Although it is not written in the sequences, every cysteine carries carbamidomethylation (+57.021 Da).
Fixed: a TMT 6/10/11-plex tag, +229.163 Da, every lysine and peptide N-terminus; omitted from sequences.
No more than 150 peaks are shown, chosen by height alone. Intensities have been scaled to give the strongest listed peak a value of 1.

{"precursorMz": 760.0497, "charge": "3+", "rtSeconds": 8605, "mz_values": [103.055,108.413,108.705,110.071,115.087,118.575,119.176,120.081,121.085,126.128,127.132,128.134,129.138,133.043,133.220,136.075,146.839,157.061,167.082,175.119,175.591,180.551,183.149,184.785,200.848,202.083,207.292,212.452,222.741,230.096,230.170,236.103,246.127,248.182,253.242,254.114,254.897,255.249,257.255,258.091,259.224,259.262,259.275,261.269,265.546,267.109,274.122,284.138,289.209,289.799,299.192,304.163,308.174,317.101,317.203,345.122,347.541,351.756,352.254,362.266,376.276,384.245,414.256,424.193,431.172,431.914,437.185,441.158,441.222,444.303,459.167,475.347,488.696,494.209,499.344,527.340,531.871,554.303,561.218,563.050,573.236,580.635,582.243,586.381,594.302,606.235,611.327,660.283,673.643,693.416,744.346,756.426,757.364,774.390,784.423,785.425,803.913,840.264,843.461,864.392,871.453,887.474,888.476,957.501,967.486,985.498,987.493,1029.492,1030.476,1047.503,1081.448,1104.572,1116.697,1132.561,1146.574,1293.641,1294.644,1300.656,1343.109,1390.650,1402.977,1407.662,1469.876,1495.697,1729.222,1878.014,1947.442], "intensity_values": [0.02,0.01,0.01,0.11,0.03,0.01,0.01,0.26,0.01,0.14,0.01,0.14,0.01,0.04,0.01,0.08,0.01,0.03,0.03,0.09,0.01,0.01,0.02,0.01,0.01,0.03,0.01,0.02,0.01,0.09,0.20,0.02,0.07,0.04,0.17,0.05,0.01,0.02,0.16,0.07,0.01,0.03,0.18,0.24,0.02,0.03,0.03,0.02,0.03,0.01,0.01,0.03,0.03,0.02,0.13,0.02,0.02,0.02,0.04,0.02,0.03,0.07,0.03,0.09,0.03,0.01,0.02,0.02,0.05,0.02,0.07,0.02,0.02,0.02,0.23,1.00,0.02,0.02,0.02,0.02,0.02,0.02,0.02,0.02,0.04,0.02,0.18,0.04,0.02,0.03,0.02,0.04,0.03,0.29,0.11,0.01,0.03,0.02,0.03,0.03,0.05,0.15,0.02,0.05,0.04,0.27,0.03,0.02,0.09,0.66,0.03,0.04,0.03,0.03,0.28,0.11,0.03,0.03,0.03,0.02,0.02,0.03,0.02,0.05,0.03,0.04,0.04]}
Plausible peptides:
- SPIPCSNFVCLYGLHER, secure, 99%
Share of listed intensity explained: 71%; Protein: CFAP61 dimerisation domain-containing protein (MGAL_10B078472, A0A8B6FQD9); Taxon: Mytilus galloprovincialis; Neutral mass: 2277.127 Da; Residues the ladder does not order: P4-C5
Fragment annotation:
| m/z | ion |
|---|---|
| 527.340 | b3 |
| 1047.503 | y8 |
| 774.390 | y6 |
| 1146.574 | y9 |
| 985.498 | b7 |
| 120.081 | F immonium |
| 499.344 | a3 |
| 230.170 | whole tag |
| 611.327 | y5 |
| 887.474 | y7 |
| 126.128 | tag reporter |
| 128.134 | tag reporter |
| 317.203 | b1 |
| 110.071 | H immonium |
| 784.423 | b5 |
| 1293.641 | y10 |
| 175.119 | y1 |
| 424.193 | y3-17 |
| 1030.476 | y8-17 |
| 230.096 | internal PC-28 |
| 136.075 | Y immonium |
| 246.127 | internal CL-28 |
| 459.167 | internal PCSN |
| 258.091 | internal PC |
| 871.453 | b6 |
| 441.222 | y3 |
| 957.501 | a7 |
| 133.043 | C(cam) immonium |
| 594.302 | y5-17 |
| 756.426 | a5 |
| 967.486 | b7-18 |
| 1104.572 | a8 |
| 414.256 | b2 |
| 1294.644 | y10+i |
| 1132.561 | b8 |
| 202.083 | internal SN |
| 304.163 | y2 |
| 843.461 | a6 |
| 267.109 | internal HE |
| 308.174 | internal GLH |
| 274.122 | internal CL |
| 289.209 | a1 |
| 757.364 | y6-17 |
| 1390.650 | y11-17 |
| 606.235 | internal PCSNF |
| 1029.492 | y8-18 |
| 345.122 | internal PCS |
| 888.476 | y7+i |
| 554.303 | y4 |
| 494.209 | internal CLYG |
| 437.185 | internal CLY |
| 127.132 | tag reporter |
| 129.138 | tag reporter |
| 785.425 | b5+i |
| 121.085 | F immonium+i |

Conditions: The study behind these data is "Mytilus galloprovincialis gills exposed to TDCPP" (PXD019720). The analysed material came from Mytilus galloprovincialis. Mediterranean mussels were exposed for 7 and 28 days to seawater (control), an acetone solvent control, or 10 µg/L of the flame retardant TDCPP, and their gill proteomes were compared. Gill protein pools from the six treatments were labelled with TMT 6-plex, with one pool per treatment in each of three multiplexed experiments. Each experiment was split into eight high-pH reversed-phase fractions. Proteins were subjected to digestion with trypsin. The experiment used LTQ Orbitrap Elite as its mass spectrometer.